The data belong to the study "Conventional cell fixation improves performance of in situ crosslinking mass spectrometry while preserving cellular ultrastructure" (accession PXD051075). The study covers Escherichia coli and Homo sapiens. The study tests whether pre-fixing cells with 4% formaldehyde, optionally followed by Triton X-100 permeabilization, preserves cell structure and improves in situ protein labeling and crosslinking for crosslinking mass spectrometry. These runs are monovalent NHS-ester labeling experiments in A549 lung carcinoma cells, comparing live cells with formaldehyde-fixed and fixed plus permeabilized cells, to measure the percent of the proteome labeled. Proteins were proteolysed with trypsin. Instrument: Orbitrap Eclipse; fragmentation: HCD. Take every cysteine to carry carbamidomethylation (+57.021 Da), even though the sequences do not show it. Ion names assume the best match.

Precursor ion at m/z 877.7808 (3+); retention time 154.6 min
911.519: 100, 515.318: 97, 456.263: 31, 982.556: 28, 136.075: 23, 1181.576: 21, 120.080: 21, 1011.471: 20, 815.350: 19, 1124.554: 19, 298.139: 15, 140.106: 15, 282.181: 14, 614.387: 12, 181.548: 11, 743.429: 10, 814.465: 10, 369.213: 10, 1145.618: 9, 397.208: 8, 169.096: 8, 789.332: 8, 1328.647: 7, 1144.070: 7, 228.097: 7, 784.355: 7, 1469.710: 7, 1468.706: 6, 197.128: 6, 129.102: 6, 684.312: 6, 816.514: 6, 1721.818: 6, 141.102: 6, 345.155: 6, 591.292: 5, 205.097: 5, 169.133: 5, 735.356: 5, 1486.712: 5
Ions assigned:
515.318: y4
614.387: y5 +V
743.429: y6 +E
814.465: y7 +A
911.519: y8 +P
456.263: y8++
982.556: y9 +A
1145.618: y10 +Y
684.312: b6
815.350: b7 +M
1011.471: b9 +PV
1124.554: b10 +L
1181.576: b11 +G
591.292: b11++
1328.647: b12 +F
1486.712: b14 +GT
129.102: y1-H2O
1468.706: b14-H2O
141.102: internal AP-CO
169.096: internal AP
169.133: internal PV-CO
197.128: internal PV
205.097: internal GF
282.181: internal PK(+56.03)
298.139: internal PAE
369.213: internal PK(+56.03)S
397.208: internal PAEV
120.080: imm. F
136.075: imm. Y
1469.710: b14-H2O isotope
Sequence: LNDGHFMPVLGFGTYAPAEVPK(+56.03)SK
Reliability: 90%
Runners-up: -
Modifications: propionylation on K22; Elemental formula: C122H183N29O34S; Intensity explained: 88%; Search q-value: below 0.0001; Neutral mass: 2630.321 Da